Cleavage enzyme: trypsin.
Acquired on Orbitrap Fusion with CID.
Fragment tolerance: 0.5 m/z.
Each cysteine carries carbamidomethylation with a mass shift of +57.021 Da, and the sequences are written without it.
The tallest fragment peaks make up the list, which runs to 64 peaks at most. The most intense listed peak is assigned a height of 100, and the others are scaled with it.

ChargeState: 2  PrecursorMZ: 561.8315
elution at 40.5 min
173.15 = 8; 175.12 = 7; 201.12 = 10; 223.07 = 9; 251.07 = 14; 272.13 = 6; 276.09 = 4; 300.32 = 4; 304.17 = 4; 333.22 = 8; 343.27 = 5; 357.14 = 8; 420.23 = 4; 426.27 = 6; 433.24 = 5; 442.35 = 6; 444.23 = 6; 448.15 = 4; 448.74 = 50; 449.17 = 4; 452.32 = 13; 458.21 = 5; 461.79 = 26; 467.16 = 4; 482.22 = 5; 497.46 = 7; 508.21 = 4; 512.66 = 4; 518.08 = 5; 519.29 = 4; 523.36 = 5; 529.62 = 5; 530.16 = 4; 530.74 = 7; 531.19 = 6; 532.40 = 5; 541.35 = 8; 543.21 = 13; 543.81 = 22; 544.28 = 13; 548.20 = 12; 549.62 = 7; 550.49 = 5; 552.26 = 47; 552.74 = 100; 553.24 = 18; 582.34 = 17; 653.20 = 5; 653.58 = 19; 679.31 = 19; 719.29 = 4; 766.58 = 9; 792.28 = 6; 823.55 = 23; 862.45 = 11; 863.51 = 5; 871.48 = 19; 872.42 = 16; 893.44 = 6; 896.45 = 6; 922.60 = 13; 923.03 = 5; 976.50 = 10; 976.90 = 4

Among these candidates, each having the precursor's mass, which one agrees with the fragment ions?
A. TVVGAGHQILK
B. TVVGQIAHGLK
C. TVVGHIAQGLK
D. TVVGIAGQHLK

Answer: D
Matched b and y ions: 9 for A, 9 for B, 10 for C and 12 for D.

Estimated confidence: 99%
Ions assigned: prec-H2O++ = 552.74, y9++ = 461.79, y8 = 823.55, y6 = 653.58, y5 = 582.34, y9 = 922.60, b5-H2O = 452.32, b2 = 201.12, b10 = 976.50, y7 = 766.58, b4 = 357.14, b6 = 541.35, a2 = 173.15, a5 = 442.35, a3 = 272.13, b6-H2O = 523.36, b3 = 300.32